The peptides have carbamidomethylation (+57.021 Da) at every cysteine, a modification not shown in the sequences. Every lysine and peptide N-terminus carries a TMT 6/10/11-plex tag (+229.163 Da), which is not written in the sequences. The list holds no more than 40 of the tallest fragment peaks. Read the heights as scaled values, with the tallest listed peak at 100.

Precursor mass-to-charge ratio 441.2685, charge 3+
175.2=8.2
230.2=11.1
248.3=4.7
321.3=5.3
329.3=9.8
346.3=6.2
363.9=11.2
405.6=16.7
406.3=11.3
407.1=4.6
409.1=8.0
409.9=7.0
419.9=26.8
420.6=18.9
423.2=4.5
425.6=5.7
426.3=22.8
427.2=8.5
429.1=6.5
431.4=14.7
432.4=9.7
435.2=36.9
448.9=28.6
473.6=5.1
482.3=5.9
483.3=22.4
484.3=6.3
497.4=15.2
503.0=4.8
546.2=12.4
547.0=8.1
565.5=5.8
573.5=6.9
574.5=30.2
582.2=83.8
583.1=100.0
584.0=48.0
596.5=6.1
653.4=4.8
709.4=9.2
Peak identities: 175.2 [y1 +R], 329.3 [y3 +PG], 426.3 [y4 +P], 596.5 [y6 +LG], 653.4 [y7 +G], 363.9 [b5 2+], 448.9 [b7 2+ +LG], 497.4 [b8 2+ +P], 546.2 [b9 2+ +P], 574.5 [b10 2+ +G], 709.4 [b5-NH3], 420.6 [y9 2+ or b6 2+], 483.3 [y5 or b2], 435.2 [precursor-H2O 3+], 427.2 [y4 13C]
Peptide: RPVSGLGPPGR - very high
Mods: only the fixed ones
Molecular formula: C55[13C]4H101N18[15N]O15
Backbone bonds with an ion: 6 of 10
From protein: Protein SPT2 homolog (SPTY2D1, Q68D10)
Organism: Homo sapiens

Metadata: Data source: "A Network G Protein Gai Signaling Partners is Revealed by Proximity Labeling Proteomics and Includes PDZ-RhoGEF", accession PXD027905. The sample was taken from Homo sapiens. Proteins were subjected to digestion with trypsin. Spectra were recorded on Orbitrap Fusion using CID fragmentation. Low-resolution MS/MS; allow 0.5 m/z on fragment masses.